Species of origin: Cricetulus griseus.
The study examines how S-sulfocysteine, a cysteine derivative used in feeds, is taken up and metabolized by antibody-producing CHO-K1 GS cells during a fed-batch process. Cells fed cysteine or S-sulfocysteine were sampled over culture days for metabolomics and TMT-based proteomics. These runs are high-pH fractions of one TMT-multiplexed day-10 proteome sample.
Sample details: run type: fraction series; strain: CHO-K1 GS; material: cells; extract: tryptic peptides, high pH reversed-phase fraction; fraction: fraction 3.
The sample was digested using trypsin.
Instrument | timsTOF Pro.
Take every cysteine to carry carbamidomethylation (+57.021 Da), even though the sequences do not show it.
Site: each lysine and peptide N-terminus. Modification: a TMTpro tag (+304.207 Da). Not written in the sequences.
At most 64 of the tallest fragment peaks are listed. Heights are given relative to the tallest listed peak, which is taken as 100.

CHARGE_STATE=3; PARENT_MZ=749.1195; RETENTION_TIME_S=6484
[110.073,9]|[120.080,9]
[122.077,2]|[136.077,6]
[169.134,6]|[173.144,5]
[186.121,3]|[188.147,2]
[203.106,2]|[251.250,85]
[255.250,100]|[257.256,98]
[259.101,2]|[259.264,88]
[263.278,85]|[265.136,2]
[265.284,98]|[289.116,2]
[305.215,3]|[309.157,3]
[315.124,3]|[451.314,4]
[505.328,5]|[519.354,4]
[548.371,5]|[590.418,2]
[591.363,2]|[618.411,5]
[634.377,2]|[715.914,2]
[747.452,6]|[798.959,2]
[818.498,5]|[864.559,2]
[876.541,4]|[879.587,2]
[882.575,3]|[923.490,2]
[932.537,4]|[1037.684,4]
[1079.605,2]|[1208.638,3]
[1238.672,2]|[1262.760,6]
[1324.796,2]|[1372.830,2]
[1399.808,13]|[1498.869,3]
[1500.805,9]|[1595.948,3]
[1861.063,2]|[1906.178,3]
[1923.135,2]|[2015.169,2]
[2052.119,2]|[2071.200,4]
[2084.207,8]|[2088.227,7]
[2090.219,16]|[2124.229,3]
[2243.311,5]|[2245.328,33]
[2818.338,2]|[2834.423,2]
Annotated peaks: 451.314 is y1; 1037.684 is y4; 519.354 is y4²⁺; 1498.869 is y8; 505.328 is b2; 618.411 is b3; 747.452 is b4; 818.498 is b5; 932.537 is b6; 1079.605 is b7; 1208.638 is b8; 590.418 is a3; 2245.328 is prec; 120.080 is F immonium; 305.215 is tag ion
Candidate sequences:
1. SLLEANFEPGKK - 90%
Monoisotopic mass: 2244.3300 Da
Error: +3.0 ppm
Matched intensity: 11%
Cleavages seen: 8 of 11
Observed mass: 2244.337 Da
Order not shown by the fragments: S1-L2, P9-K11